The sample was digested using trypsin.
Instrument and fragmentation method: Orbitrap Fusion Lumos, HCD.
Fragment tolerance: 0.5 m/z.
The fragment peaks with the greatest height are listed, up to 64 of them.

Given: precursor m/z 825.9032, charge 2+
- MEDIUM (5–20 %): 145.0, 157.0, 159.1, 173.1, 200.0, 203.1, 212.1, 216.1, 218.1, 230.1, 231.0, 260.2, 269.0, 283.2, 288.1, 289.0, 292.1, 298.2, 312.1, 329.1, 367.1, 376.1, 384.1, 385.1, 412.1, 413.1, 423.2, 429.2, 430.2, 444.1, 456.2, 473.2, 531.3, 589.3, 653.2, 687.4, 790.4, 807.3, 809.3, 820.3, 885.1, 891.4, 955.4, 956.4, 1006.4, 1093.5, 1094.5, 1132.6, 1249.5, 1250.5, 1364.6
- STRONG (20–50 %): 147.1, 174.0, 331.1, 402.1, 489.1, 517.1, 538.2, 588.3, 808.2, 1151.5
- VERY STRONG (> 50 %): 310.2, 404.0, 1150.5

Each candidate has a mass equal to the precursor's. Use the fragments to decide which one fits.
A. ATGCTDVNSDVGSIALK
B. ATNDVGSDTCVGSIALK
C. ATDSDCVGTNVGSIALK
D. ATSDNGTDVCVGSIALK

B - ATNDVGSDTCVGSIALK. Tally of matched b and y ions: 11 for A, 16 for B, 10 for C and 10 for D.

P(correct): 0.99
Peak assignments:
mz,ion
147.1,y1
260.2,y2
331.1,y3
444.1,y4
531.3,y5
588.3,y6
687.4,y7
790.4,y8
891.4,y9
1006.4,y10
1093.5,y11
1150.5,y12
1249.5,y13
1364.6,y14
173.1,b2
402.1,b4
1132.6,y12-H2O
269.0,b3-H2O
384.1,b4-H2O
385.1,b4-NH3
145.0,a2
473.2,a5
589.3,y6 M+1
1094.5,y11 M+1
1151.5,y12 M+1
1250.5,y13 M+1